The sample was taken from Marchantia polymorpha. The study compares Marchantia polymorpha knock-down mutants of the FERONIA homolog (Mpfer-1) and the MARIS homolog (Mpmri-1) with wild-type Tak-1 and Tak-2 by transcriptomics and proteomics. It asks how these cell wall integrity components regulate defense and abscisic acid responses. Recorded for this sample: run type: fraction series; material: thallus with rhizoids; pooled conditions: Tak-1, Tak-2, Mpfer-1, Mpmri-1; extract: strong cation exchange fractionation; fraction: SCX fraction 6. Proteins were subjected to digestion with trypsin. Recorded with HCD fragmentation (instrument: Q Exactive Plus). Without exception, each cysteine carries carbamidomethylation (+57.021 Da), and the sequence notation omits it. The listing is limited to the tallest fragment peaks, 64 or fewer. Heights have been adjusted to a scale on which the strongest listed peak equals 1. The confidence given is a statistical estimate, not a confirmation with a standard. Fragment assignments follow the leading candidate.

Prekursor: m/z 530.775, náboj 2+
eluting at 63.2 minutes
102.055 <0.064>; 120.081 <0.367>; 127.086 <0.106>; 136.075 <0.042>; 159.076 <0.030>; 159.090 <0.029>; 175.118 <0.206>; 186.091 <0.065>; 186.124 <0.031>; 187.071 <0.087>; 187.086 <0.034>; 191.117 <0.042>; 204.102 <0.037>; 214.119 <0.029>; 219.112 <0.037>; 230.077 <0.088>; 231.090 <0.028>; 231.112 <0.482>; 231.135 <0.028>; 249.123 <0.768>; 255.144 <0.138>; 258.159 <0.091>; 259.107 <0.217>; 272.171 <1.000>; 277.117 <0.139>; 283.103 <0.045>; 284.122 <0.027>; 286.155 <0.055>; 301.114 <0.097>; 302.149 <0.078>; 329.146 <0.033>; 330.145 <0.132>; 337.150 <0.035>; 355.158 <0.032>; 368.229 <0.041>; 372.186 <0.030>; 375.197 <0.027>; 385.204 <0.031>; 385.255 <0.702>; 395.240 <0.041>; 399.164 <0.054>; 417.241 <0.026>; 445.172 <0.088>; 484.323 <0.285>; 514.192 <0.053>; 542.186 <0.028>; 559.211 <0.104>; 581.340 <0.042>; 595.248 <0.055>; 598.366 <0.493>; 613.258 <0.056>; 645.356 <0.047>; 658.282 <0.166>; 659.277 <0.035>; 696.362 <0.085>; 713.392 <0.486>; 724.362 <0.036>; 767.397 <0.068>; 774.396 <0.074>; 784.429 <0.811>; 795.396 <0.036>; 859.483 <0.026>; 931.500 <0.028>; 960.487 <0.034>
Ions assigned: 175.118 y1 +R | 272.171 y2 +P | 385.255 y3 +L | 484.323 y4 +V | 598.366 y5 +N | 713.392 y6 +D | 784.429 y7 +A | 931.500 y8 +F | 277.117 b2 +EF | 255.144 y2-NH3 | 368.229 y3-NH3 | 581.340 y5-NH3 | 696.362 y6-NH3 | 767.397 y7-NH3 | 259.107 b2-H2O | 330.145 b3-H2O | 445.172 b4-H2O | 559.211 b5-H2O | 658.282 b6-H2O | 102.055 a1 | 249.123 a2 | 159.076 internal AD-CO | 186.124 internal NV-CO | 187.071 internal AD | 191.117 internal FA-CO | 214.119 internal NV | 219.112 internal FA | 230.077 internal DN | 301.114 internal ADN | 329.146 internal DNV | 120.081 immonium F
Matches:
* EFADNVLPR - almost certain
PTMs: none; Chemical formula: C47H73N13O15; Explained intensity: 78%; Order not shown by the fragments: none